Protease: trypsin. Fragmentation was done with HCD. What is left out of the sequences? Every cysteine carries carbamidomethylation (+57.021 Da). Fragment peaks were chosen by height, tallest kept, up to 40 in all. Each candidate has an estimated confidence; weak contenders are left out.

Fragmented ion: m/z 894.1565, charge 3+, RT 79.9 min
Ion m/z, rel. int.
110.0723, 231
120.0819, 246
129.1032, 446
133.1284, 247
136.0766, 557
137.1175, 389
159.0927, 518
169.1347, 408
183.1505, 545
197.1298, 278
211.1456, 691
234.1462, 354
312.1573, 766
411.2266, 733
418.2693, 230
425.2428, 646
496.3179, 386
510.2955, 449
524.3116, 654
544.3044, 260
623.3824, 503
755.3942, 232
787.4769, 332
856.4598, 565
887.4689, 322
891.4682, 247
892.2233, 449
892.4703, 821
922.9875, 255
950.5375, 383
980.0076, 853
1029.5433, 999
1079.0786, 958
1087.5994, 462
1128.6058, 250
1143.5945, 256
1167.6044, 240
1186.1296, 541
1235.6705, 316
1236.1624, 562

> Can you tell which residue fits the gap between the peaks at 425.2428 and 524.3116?
The step is 99.0688; valine (V) has residue mass 99.0684 and matches it.

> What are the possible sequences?
LPVDVVVNASNEDLKHYGGLAAALSK
Estimated probability: 99%

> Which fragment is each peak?
y2 (234.1462) | y4 (418.2693) | y9 (787.4769) | y10 (950.5375) | y11 (1087.5994) | y11^2 (544.3044) | y17^2 (887.4689) | y18^2 (922.9875) | y19^2 (980.0076) | y20^2 (1029.5433) | y21^2 (1079.0786) | y22^2 (1128.6058) | y23^2 (1186.1296) | y24^2 (1235.6705) | y25^3 (856.4598) | b2 (211.1456) | b4 (425.2428) | b5 (524.3116) | b6 (623.3824) | y1-H2O (129.1032) | a2 (183.1505) | a5 (496.3179) | PV-CO internal (169.1347) | PV internal (197.1298) | PVD internal (312.1573) | PVDV internal (411.2266) | PVDVV internal (510.2955) | H immonium (110.0723) | Y immonium (136.0766) | y24^2 M+1 (1236.1624)